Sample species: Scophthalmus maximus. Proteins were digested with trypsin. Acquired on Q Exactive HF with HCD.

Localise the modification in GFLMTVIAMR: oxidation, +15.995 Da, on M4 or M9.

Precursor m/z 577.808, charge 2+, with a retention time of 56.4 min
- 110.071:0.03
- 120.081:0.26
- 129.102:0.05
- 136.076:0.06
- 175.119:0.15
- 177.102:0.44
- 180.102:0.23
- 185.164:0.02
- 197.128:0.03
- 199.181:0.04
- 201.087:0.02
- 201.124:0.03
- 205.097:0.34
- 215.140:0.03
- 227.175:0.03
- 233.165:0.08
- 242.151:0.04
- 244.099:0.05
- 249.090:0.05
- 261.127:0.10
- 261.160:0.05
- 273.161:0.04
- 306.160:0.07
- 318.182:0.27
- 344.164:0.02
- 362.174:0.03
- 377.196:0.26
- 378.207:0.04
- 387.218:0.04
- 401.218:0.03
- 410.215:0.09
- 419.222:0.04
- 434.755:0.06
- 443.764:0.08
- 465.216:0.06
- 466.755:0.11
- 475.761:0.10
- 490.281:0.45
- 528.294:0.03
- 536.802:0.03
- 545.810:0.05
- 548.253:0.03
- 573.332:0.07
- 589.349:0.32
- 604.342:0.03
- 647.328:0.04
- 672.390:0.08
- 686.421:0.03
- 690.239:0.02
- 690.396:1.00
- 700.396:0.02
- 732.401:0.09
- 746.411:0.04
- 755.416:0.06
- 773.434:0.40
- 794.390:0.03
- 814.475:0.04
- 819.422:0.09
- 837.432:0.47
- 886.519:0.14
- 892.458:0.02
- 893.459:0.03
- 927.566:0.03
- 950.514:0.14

M4 is the site: GFLM(+15.99)TVIAMR. M4 fits y4 at 490.281, y5 at 589.349 and y6 at 690.396; the alternative, M9, fails to.

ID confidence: almost certain, 99%
Ion assignments: immonium F at 120.081, y1 at 175.119, a2 at 177.102, int(TV) at 201.124, b2 at 205.097, int(FL-CO) at 233.165, int(M(+15.99)T) at 249.090, int(LM(+15.99)) at 261.127, int(FL) at 261.160, y2 at 306.160, b3 at 318.182, int(LM(+15.99)T-H2O) at 344.164, int(LM(+15.99)T) at 362.174, y3 at 377.196, y7-CH4SO^2 at 387.218, b4-CH4SO at 401.218, y7-H2O^2 at 410.215, y7^2 at 419.222, y8-CH4SO^2 at 443.764, b4 at 465.216, y8-H2O^2 at 466.755, y8^2 at 475.761, y4 at 490.281, parent-CH4SO^2 at 545.810, b5-H2O at 548.253, y5 at 589.349, b6-H2O at 647.328, y6-H2O at 672.390, y6 at 690.396, y7-CH4SO at 773.434, y7-H2O at 819.422, y7 at 837.432, y8-CH4SO at 886.519, y8 at 950.514